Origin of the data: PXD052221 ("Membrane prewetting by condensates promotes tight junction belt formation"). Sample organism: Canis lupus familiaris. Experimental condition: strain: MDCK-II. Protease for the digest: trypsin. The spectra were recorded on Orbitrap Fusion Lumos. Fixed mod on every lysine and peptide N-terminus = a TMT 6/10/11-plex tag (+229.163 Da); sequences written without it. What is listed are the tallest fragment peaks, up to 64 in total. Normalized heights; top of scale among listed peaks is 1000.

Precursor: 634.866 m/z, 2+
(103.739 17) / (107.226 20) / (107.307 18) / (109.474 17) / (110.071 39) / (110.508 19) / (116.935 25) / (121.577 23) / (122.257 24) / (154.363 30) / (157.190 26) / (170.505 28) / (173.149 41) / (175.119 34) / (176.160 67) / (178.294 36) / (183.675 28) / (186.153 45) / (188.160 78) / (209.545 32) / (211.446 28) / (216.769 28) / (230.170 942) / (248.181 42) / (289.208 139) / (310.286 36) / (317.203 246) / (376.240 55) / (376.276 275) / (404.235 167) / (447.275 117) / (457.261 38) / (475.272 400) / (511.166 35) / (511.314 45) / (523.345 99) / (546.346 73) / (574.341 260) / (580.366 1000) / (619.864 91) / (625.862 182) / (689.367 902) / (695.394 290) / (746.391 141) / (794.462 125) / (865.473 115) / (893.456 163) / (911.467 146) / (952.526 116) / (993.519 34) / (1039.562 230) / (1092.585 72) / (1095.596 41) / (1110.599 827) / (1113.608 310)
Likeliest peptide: SSAVDGFK (99%)
Modified residues: only the fixed ones; Formula: C51[13C]8H95N11[15N]2O17; Calculated monoisotopic mass: 1267.7178 Da; Intensity explained: 68%; Order not shown by the fragments: none
Ion assignments:
(103.739 17) (none) / (107.226 20) (none) / (107.307 18) (none) / (109.474 17) (none) / (110.071 39) (none) / (110.508 19) (none) / (116.935 25) (none) / (121.577 23) (none) / (122.257 24) (none) / (154.363 30) (none) / (157.190 26) (none) / (170.505 28) (none) / (173.149 41) (none) / (175.119 34) (none) / (176.160 67) (none) / (178.294 36) (none) / (183.675 28) (none) / (186.153 45) (none) / (188.160 78) (none) / (209.545 32) (none) / (211.446 28) (none) / (216.769 28) (none) / (230.170 942) (cleaved tag) / (248.181 42) (none) / (289.208 139) (a(1)) / (310.286 36) (none) / (317.203 246) (b(1)) / (376.240 55) (a(2)) / (376.276 275) (y(1)) / (404.235 167) (b(2)) / (447.275 117) (a(3)) / (457.261 38) (b(3)-18) / (475.272 400) (b(3)) / (511.166 35) (none) / (511.314 45) (none) / (523.345 99) (y(2)) / (546.346 73) (a(4)) / (574.341 260) (b(4)) / (580.366 1000) (y(3)) / (619.864 91) (none) / (625.862 182) (precursor-18^2) / (689.367 902) (b(5)) / (695.394 290) (y(4)) / (746.391 141) (b(6)) / (794.462 125) (y(5)) / (865.473 115) (none) / (893.456 163) (b(7)) / (911.467 146) (none) / (952.526 116) (y(7)) / (993.519 34) (none) / (1039.562 230) (none) / (1092.585 72) (none) / (1095.596 41) (none) / (1110.599 827) (none) / (1113.608 310) (none)